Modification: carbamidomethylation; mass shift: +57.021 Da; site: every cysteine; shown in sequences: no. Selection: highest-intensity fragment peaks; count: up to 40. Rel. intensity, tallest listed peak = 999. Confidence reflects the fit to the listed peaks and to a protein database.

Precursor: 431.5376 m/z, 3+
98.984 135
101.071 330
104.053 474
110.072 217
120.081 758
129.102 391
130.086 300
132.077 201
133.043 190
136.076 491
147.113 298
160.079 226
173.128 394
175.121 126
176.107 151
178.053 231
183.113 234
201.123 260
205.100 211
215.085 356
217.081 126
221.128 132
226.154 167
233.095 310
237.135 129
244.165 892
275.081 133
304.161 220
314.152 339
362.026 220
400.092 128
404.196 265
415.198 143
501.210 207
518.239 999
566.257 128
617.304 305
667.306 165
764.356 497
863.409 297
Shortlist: {"MTVTDQVNCPK": "secure, 99%"}
Chemical formula: C52H89N15O19S2
Calculated mass: 1291.5901 Da
Intensity explained: 62%
Labelled peaks:
mz,ion
101.071,Q immonium
104.053,M immonium
129.102,y1-H2O
130.086,y1-NH3
133.043,C(cam) immonium
147.113,y1
173.128,internal TV-CO
183.113,internal TV-H2O
201.123,internal TV
205.100,a2
215.085,b2-H2O
217.081,internal TD
226.154,y2-H2O
233.095,b2
244.165,y2
275.081,internal NC
314.152,b3-H2O
404.196,y3
415.198,b4-H2O
501.210,y4-NH3
518.239,y4
617.304,y5

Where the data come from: Sample from Homo sapiens. Conditions of this sample: material: cerebrospinal fluid. Cleaved with trypsin. The data come from Q Exactive. The software merged each recognised isotope cluster into one peak at charge 1.